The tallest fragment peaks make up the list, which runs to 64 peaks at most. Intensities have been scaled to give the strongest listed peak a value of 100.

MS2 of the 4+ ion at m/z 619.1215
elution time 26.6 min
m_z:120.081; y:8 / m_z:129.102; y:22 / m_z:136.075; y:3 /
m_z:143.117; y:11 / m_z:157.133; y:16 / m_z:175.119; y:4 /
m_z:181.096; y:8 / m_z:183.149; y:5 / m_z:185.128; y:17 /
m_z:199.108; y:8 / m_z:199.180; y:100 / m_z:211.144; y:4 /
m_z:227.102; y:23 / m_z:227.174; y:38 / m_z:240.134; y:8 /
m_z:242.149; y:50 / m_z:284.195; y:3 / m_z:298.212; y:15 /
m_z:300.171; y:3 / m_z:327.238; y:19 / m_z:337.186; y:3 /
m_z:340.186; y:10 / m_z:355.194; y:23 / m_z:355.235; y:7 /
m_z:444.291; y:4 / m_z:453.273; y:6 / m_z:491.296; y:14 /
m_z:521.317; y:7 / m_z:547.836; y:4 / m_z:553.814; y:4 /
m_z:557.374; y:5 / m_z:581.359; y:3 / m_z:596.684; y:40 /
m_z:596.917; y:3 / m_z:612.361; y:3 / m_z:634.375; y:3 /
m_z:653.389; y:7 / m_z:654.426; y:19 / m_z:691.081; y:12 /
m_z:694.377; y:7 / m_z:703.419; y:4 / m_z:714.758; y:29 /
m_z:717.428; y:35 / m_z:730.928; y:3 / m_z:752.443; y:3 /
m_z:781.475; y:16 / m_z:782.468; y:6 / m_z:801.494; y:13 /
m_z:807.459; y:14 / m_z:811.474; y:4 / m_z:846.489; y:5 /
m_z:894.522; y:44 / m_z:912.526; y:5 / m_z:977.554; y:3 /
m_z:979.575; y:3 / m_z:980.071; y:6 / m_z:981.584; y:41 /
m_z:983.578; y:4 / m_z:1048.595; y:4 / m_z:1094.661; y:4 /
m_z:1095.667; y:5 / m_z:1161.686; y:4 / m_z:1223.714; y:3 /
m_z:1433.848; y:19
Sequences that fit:
- LIALGLPE(cam)KPLELPMFPLVLGR, 10%
- LIALGLPEKPLE(cam)LPMFPLVLGR, 10%
- LIALGLPEKPLELPM(cam)FPLVLGR, 5%
What each peak is (first sequence): 199.180 -> a2+, 242.149 -> ALG internal, 227.174 -> b2+, 654.426 -> y6+, 298.212 -> b3+, 801.494 -> y7+, 340.186 -> PLE internal, 120.081 -> imm. F, 355.235 -> IALG internal, 557.374 -> y5+, 175.119 -> y1+, 444.291 -> y4+, 284.195 -> LGL internal

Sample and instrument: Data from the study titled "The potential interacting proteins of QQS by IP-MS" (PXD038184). The sample was sourced from Arabidopsis thaliana. Sample conditions: material: anthers; time: flower stage 12-15; extract: immunoprecipitate. The proteins underwent trypsin digestion. These are HCD spectra acquired on LTQ.